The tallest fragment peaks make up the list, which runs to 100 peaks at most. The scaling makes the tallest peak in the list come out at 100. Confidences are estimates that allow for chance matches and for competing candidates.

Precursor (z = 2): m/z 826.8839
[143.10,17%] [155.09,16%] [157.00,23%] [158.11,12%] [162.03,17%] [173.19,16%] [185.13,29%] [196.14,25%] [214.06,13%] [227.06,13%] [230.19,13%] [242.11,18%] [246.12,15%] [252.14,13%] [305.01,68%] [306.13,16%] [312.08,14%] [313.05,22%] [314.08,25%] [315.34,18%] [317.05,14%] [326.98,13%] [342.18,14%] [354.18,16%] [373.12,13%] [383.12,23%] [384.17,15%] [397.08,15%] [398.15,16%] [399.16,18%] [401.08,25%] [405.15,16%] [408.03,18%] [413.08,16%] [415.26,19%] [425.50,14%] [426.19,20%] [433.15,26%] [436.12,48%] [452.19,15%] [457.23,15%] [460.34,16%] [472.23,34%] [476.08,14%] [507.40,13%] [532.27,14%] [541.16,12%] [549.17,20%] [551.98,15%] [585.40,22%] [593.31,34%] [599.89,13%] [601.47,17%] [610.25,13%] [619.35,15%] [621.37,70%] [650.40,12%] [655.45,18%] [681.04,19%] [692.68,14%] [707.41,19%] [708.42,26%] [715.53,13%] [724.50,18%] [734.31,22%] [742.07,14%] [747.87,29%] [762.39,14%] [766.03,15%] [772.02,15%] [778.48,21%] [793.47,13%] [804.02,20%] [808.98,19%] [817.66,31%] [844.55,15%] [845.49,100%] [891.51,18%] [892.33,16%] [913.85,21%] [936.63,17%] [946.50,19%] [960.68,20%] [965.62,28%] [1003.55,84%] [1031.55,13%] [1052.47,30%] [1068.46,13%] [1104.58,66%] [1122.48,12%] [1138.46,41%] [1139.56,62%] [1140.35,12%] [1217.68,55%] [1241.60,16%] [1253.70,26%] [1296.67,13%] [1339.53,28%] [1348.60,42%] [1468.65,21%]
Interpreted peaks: y8 = 845.49; y10 = 1003.55; b2 = 305.01; y11 = 1104.58; y12 = 1217.68; b3 = 436.12; y13 or b12 = 1348.60; precursor-H2O++ = 817.66; y4 = 433.15; b4 = 549.17; y9 = 946.50; b6 = 707.41; y4-H2O = 415.26; y6 = 619.35; y5 = 532.27; b5 = 650.40
Suggested sequence: [Carbamidomethyl]-SC[Carbamidomethyl]MLTGTPESVQSAK, probability 70%; else SC[Carbamidomethyl]M[Carbamidomethyl]LTGTPESVQSAK, probability 5%
These differ only in where the modification sits.

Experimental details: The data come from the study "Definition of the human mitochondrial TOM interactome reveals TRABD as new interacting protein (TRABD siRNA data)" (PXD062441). Biological source: Homo sapiens. Recorded for this sample: strain: HEK293 Flp-In T-REx; material: whole cell lysate; medium: SILAC DMEM high glucose with 10% dialyzed FBS; time: 72 h after siRNA transfection; silac mix: TRABD siRNA versus non-targeting siRNA. The protease used was trypsin. The instrument was Orbitrap Ascend, and the fragmentation method was HCD. Fragment tolerance: 0.5 m/z.